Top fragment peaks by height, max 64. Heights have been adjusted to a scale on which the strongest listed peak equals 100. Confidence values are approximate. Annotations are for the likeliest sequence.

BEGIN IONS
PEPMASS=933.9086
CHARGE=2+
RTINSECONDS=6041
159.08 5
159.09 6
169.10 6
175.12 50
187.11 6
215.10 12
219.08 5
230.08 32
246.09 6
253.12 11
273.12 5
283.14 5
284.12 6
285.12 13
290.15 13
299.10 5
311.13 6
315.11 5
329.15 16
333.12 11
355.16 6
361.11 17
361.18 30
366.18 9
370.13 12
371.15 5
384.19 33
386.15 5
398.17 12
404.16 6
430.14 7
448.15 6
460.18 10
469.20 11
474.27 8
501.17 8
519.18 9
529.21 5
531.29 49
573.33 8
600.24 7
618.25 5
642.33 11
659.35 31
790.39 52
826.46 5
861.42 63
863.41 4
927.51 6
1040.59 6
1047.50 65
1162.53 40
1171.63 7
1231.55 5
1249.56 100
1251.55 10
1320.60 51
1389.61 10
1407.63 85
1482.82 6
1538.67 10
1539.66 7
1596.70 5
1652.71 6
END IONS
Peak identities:
- y_1 +R, 175.12
- y_2 +D, 290.15
- y_3 +A, 361.18
- y_4 +L, 474.27
- y_5 +G, 531.29
- y_6 +Q, 659.35
- y_7 +M, 790.39
- y_8 +A, 861.42
- y_9 +W, 1047.50
- y_10 +D, 1162.53
- y_11 +S, 1249.56
- y_12 +A, 1320.60
- y_13 +S, 1407.63
- y_14 +M, 1538.67
- y_16 +GG, 1652.71
- b_2 +VD, 215.10
- b_4 +GG, 329.15
- b_5 +M, 460.18
- b_7 +SA, 618.25
- y_2-17, 273.12
- y_6-17, 642.33
- y_11-18, 1231.55
- y_13-18, 1389.61
- b_4-18, 311.13
- b_6-18, 529.21
- b_7-18, 600.24
- a_2, 187.11
- SA internal, 159.08
- MS internal, 219.08
- DGG internal, 230.08
- GGM internal, 246.09
- GGMS internal, 333.12
- DGGM internal, 361.11
- Imm-W, 159.09
Best match: VDGGMSASDWAMQGLADR
Probability correct: 99%
PTMs: none; Chemical formula: C76H119N23O28S2; Explained intensity: 77%; Bonds covered: 15 of 17; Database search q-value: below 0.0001; Protein: Glycerol kinase (glpK, Q5LWR1)

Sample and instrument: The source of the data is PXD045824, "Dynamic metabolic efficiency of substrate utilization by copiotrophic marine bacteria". Species listed for the study: Alteromonas macleodii and Ruegeria pomeroyi DSS-3. The digesting enzyme was trypsin. The experiment used Orbitrap Fusion as its mass spectrometer.